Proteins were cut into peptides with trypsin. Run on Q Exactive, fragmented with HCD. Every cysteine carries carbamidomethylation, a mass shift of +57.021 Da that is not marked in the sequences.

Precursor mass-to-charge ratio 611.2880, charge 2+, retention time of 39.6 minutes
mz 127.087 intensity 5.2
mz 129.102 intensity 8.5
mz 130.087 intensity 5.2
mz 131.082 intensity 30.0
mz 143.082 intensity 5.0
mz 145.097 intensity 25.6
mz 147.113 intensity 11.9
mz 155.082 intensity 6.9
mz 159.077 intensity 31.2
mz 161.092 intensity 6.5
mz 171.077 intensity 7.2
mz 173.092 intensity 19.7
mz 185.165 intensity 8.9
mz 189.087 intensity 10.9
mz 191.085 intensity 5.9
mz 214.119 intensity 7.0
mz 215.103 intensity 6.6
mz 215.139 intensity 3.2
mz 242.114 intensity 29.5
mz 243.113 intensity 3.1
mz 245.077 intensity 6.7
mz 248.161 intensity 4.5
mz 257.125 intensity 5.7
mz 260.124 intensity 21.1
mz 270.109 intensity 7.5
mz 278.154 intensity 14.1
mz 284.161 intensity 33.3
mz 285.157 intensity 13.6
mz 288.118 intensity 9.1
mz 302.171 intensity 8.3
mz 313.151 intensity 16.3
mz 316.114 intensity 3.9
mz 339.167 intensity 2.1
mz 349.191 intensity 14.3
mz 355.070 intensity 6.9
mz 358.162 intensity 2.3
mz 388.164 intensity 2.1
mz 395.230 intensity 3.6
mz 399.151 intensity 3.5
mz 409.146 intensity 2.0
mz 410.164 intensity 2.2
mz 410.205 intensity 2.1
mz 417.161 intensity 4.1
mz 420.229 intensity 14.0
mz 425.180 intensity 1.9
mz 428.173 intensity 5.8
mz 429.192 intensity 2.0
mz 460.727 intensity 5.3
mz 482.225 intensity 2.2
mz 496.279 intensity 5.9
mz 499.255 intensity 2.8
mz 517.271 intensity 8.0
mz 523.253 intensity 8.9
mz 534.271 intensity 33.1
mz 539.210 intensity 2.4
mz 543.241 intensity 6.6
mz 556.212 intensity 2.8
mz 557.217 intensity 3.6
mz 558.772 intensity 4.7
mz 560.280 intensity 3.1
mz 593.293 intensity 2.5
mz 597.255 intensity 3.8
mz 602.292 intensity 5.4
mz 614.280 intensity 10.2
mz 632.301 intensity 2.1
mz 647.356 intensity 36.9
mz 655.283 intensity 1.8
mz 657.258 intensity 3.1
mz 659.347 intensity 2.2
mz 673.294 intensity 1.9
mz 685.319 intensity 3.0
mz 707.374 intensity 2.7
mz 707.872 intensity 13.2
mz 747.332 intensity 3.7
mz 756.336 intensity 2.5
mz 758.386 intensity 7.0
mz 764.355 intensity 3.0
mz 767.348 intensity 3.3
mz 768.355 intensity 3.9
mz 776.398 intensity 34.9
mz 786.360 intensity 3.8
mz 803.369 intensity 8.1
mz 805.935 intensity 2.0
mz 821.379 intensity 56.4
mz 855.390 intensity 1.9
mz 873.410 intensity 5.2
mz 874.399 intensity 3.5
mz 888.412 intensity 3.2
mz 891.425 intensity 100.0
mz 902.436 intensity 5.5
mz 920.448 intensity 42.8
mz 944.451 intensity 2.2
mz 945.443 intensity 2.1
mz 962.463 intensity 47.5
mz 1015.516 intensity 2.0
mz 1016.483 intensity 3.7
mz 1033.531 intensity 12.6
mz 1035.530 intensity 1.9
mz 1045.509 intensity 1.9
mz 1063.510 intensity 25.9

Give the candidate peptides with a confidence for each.
SATADEINAAMK (good)

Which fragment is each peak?
147.11: y1 +K | 278.15: y2 +M | 349.19: y3 +A | 420.23: y4 +A | 534.27: y5 +N | 647.36: y6 +I | 776.40: y7 +E | 891.43: y8 +D | 962.46: y9 +A | 1063.51: y10 +T | 159.08: b2 +SA | 260.12: b3 +T | 129.10: y1-H2O | 130.09: y1-NH3 | 758.39: y7-H2O | 874.40: y8-NH3 | 944.45: y9-H2O | 945.44: y9-NH3 | 1045.51: y10-H2O | 523.25: y10-H2O++ | 558.77: y11-H2O++ | 242.11: b3-H2O | 313.15: b4-H2O | 557.22: b6-H2O | 855.39: b9-H2O | 131.08: a2 | 602.29: precursor-H2O++ | 143.08: int AA | 145.10: int AT-CO | 155.08: int AT-H2O | 173.09: int AT | 245.08: int DE | 257.13: int NAA | 270.11: int TAD-H2O | 288.12: int TAD | 316.11: int ADE | 358.16: int DEI | 388.16: int NAAM | 417.16: int TADE